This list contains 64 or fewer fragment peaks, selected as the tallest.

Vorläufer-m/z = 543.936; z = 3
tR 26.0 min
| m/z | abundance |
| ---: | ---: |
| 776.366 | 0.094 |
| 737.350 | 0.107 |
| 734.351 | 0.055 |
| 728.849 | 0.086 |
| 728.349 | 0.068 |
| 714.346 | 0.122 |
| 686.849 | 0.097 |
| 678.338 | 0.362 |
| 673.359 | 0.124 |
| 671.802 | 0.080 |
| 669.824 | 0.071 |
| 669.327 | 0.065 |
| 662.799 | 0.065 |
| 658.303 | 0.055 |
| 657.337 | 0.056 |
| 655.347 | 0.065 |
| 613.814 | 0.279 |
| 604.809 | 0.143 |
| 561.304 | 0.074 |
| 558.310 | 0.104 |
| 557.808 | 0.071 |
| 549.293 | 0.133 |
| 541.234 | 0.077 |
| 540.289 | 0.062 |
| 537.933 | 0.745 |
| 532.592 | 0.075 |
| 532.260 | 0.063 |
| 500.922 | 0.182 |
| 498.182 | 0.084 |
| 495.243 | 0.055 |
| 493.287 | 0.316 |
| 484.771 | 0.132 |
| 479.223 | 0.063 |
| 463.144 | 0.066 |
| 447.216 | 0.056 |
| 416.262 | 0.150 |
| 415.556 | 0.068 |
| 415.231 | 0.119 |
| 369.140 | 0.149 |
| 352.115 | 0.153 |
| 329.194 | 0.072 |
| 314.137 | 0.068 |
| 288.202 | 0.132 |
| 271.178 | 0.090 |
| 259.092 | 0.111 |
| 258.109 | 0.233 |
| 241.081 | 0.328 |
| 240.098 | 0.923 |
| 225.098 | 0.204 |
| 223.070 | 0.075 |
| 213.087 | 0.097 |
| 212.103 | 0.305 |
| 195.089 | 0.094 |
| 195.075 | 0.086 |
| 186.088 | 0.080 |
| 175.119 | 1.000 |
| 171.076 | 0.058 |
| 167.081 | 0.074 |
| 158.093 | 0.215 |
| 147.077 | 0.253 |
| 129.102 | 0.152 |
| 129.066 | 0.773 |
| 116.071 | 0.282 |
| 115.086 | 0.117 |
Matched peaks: {"y1-NH3": 158.093, "y1": 175.119, "b2-H2O": 240.098, "b2-NH3": 241.081, "b2": 258.109, "internal EE": 259.092, "y2-NH3": 271.178, "y2": 288.202, "b3-H2O": 369.140, "y6^2": 415.231, "y3": 416.262, "b7^2": 479.223, "y7-NH3^2": 484.771, "y7^2": 493.287, "b4-H2O": 498.182, "y11^3": 500.922, "parent-H2O^3": 537.933, "y8-NH3^2": 549.293, "y8^2": 557.808, "y9-NH3^2": 613.814, "y5-H2O": 655.347, "b10-H2O^2": 662.799, "b10^2": 671.802, "y5": 673.359, "y10-NH3^2": 678.338, "y10^2": 686.849, "b11^2": 728.349, "b11^2 iso1": 728.849}
What it could be:
  EQEEERREQQLR (almost certain)
Chemical formula: C64H108N24O26; Monoisotopic mass: 1628.7867 Da; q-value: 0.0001; Species: Homo sapiens; Residues whose order the peaks leave open: E8-Q9

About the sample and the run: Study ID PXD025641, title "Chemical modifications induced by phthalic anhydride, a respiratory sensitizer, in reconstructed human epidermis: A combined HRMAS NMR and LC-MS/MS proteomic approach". The sample was sourced from Homo sapiens. Sample conditions: material: reconstructed human epidermis; treatment: phthalic anhydride (13C). The proteins underwent trypsin digestion. Measured on Q Exactive HF.